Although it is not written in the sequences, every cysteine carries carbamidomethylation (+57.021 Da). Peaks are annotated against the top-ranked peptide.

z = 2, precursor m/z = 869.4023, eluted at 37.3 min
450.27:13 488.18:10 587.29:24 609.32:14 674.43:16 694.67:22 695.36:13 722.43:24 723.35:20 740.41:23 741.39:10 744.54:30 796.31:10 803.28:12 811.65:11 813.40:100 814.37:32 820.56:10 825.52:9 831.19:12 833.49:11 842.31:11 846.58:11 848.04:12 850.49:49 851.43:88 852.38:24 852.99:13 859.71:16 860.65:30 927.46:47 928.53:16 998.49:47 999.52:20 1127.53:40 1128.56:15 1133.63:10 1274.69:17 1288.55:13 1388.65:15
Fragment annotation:
y3 +FQR	450.27
y4 +H	587.29
y6 +PE	813.40
y7 +N	927.46
y8 +A	998.49
y9 +E	1127.53
y10 +F	1274.69
y11 +N	1388.65
y12++ +V	744.54
b6	740.41
b11	1288.55
y6-NH3	796.31
b6-H2O	722.43
prec-H2O++	860.65
b6 iso1	741.39
y6 iso1	814.37
y7 iso1	928.53
y8 iso1	999.52
y9 iso1	1128.56
Candidate: SYVNFEANPEHFQR - almost certain, 99%
Chemical formula: C78H108N22O24
Error: -0.4 ppm
Bond coverage: 9 of 13
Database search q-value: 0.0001
From protein: Thioredoxin domain-containing protein (CHLRE_06g282651v5, A0A2K3DPS9)
Protein positions: 57-70
Organism: Chlamydomonas reinhardtii
Measured neutral mass: 1736.790 Da

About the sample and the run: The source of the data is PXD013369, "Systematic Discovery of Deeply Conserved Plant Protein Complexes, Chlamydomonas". This one is from Chlamydomonas reinhardtii. Enzyme: trypsin. For these spectra the fragmentation method was CID. Fragments were measured at unit resolution, so match them within 0.5 m/z.